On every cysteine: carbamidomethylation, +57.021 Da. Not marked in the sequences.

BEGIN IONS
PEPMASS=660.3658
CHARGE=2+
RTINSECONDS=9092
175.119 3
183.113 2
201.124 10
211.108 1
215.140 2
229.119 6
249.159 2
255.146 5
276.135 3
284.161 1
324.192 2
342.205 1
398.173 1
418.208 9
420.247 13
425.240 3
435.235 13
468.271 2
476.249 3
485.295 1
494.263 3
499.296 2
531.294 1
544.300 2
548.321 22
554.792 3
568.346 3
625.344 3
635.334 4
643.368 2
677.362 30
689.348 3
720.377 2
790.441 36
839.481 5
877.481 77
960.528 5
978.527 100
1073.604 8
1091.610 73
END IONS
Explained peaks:
978.527 y8
877.481 y7
1091.610 y9
790.441 y6
677.362 y5
548.321 y4
435.235 y3
201.124 a2
418.208 y3-NH3
1073.604 y9-H2O
229.119 b2
425.240 b4-H2O
175.119 y1
324.192 b3-H2O
643.368 b6
215.140 LT internal
531.294 y4-NH3
342.205 b3
211.108 b2-H2O
Top candidate: EVLTSLELPYR, firm, 99%
Modified residues: none; Chemical formula: C60H98N14O19; Theoretical neutral mass: 1318.7133 Da; Precursor error: +2.9 ppm; Share of listed intensity explained: 86%; From protein: Glutathione s-transferase, n-terminal domain containing protein (BN1205_107480, B9PZA9); Species: Toxoplasma gondii; Precursor neutral mass: 1318.717 Da; Order not shown by the fragments: E1-V2, P9-Y10

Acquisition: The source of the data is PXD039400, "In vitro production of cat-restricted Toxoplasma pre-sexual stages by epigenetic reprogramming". The study covers Homo sapiens and Toxoplasma gondii RH. Infected human fibroblasts were lysed in cell lysis buffer. Proteins were stacked on a NuPAGE gel and digested in-gel with trypsin. NanoLC-MS/MS used a 200 cm µPAC column, a 360-min gradient and a Q Exactive HF. Sample details: strain: RH AP2XII-1 mAID / AP2XI-2 mAID; material: infected human foreskin fibroblast cells; genotype: AP2XII-1 and AP2XI-2 conditional double knockdown (auxin-inducible degron); treatment: indole-3-acetic acid (AP2 depletion); time: 48 h; medium: DMEM with 10% fetal bovine serum. Peptides were generated by digestion with trypsin. Which instrument? Q Exactive HF.